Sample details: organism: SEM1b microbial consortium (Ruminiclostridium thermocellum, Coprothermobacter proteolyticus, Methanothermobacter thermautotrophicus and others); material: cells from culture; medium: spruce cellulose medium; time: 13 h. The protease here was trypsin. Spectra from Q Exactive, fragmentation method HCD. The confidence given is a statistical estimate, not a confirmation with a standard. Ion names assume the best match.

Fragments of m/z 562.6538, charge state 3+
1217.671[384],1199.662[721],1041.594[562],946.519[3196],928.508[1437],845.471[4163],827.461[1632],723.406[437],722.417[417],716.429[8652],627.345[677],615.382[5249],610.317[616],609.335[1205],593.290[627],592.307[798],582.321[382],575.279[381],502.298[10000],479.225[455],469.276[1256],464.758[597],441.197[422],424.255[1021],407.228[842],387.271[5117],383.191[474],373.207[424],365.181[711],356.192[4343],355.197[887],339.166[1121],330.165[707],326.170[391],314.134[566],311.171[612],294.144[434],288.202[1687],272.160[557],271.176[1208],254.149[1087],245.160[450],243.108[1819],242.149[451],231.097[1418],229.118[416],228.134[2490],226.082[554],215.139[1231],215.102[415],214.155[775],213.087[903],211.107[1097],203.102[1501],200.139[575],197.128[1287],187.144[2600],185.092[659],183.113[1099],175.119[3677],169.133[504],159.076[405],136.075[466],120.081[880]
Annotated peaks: 175.119: y1 +R; 288.202: y2 +I; 387.271: y3 +V; 502.298: y4 +D; 615.382: y5 +L; 716.429: y6 +T; 845.471: y7 +E; 946.519: y8 +T; 1217.671: y11 +GTL; 609.335: y11(2+); 228.134: b2 +LN; 356.192: b3 +Q; 469.276: b4 +I; 627.345: b6 +GT; 271.176: y2-NH3; 827.461: y7-H2O; 928.508: y8-H2O; 464.758: y8-H2O(2+); 1041.594: y9-H2O; 1199.662: y11-H2O; 211.107: b2-NH3; 339.166: b3-NH3; 610.317: b6-NH3; 722.417: b7-H2O; 723.406: b7-NH3; 200.139: a2; 159.076: internal GT; 187.144: internal TL-CO; 197.128: internal TL-H2O; 203.102: internal TE-CO; 213.087: internal TE-H2O; 214.155: internal QI-CO; 215.102: internal DV; 215.139: internal TL; 229.118: internal LD; 231.097: internal TE; 242.149: internal QI; 243.108: internal NQ; 254.149: internal IGT-H2O; 272.160: internal IGT; 330.165: internal TLD; 373.207: internal GTLT
Peptide matches:
#1 LNQIGTLTETLDVIR	99%
Elemental formula: C73H128N20O25
Theoretical neutral mass: 1684.9359 Da
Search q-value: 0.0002
Organism: Coprothermobacter proteolyticus
Order not fixed by the main ion series: L1-N2, G5-T6